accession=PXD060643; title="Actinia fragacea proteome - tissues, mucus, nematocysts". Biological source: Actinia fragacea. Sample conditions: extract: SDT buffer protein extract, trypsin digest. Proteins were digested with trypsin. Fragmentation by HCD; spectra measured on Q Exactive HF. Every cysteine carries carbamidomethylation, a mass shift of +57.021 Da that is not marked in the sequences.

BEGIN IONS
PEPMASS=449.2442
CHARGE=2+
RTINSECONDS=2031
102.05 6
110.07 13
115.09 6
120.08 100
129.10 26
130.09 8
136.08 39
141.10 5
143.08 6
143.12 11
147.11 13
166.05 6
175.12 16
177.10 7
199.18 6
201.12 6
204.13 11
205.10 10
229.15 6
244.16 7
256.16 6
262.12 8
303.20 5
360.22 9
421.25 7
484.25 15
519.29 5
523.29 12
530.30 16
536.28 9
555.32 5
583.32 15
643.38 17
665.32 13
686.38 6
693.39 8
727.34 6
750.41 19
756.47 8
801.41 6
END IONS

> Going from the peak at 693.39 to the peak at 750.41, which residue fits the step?
The gap comes to 57.02. The residue that fits is glycine (G), residue mass 57.02.

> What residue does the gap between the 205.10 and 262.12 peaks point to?
It works out to 57.02, which fits glycine (G) (residue mass 57.02).

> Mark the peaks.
[(147.11, "y_1"), (204.13, "y_2"), (303.20, "y_3"), (360.22, "y_4"), (523.29, "y_5"), (693.39, "y_7"), (750.41, "y_8"), (205.10, "b_2"), (262.12, "b_3"), (129.10, "y_1-H2O"), (130.09, "y_1-NH3"), (177.10, "a_2"), (120.08, "imm(F)"), (136.08, "imm(Y)")]

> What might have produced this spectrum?
FGGIYGVGK
Assignment confidence: very high, 99%
Runners-up: nothing close

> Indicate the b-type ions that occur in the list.
b2 and b3.